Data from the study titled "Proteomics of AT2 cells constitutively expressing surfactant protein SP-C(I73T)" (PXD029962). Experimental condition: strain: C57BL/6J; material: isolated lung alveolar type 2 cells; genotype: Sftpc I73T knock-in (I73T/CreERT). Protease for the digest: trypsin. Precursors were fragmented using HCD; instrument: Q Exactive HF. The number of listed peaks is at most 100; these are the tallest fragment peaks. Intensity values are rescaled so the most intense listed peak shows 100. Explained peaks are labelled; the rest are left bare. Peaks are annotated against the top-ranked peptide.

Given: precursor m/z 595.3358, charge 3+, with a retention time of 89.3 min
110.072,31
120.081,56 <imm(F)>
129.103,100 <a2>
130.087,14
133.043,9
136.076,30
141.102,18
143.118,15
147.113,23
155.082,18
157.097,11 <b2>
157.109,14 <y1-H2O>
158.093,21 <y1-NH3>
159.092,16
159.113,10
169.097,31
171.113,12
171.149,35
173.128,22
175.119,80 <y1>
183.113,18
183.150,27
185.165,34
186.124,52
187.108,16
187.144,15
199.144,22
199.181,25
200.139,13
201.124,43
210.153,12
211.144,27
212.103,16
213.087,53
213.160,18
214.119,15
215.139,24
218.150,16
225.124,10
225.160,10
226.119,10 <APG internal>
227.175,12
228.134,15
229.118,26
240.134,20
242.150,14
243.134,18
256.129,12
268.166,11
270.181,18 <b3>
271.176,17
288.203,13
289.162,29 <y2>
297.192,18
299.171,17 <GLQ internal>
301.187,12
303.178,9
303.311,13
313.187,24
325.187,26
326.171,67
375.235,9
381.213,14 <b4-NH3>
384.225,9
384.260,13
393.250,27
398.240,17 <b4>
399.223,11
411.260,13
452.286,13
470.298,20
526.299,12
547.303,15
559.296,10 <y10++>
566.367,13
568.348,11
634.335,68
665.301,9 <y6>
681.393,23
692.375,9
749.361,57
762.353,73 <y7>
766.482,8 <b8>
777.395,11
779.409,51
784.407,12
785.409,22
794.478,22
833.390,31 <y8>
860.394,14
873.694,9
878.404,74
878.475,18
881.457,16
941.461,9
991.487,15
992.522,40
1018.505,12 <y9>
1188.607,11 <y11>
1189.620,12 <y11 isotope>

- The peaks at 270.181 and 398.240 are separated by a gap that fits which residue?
  Gap: 128.059 | Match: glutamine (Q) | Residue mass: 128.059

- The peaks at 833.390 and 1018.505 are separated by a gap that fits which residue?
  The gap is 185.115, which matches lysine (K) with carbamidomethylation, residue mass 185.116.

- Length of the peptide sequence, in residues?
  Number of residues: 17.

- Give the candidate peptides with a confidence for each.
  VGLQVVAVK[Carbamidomethyl]APGFGDNR
Assignment confidence: very likely, 90%

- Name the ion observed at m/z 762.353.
  m/z 762.353 = y7; the last 7 residues (PGFGDNR), charge 1+.